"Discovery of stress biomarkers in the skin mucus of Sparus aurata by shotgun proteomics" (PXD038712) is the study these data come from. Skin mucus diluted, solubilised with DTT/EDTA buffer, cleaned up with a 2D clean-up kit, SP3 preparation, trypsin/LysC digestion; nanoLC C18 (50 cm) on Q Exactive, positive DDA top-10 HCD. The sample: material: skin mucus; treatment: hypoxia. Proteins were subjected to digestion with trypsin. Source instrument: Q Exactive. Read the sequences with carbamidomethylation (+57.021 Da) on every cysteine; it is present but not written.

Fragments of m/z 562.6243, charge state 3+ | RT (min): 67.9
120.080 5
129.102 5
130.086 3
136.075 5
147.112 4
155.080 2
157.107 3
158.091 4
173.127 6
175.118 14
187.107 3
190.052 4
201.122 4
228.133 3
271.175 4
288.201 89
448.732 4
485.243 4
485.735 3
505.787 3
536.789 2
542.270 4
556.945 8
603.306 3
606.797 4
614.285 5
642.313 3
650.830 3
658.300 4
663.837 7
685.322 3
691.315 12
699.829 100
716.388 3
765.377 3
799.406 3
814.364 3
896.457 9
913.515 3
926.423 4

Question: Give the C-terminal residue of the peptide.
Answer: Arginine, R.

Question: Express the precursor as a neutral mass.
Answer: Mass (neutral) 1684.851 Da, computed as (m/z − 1.00728) × 3.

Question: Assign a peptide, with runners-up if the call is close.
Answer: RAQEEAERLEADLR [near certain]

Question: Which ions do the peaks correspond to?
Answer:
m/z 157.107: y1-H2O
m/z 158.091: y1-NH3
m/z 175.118: y1
m/z 271.175: y2-NH3
m/z 288.201: y2
m/z 485.243: b4
m/z 485.735: b8++
m/z 536.789: y9++
m/z 556.945: precursor-NH3+++
m/z 603.306: y5
m/z 606.797: b10++
m/z 614.285: b5
m/z 642.313: b11++
m/z 685.322: b6
m/z 691.315: b12-NH3++
m/z 699.829: b12++
m/z 716.388: y6
m/z 765.377: y13++
m/z 814.364: b7

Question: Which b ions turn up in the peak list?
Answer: b4, b5, b6, b7, b8, b10, b11 and b12.

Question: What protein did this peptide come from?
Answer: Moesin a (MSN, A0A671WQX7), residues 397 to 410.

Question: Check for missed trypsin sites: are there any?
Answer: The number of missed sites is 2: after R1 and R8.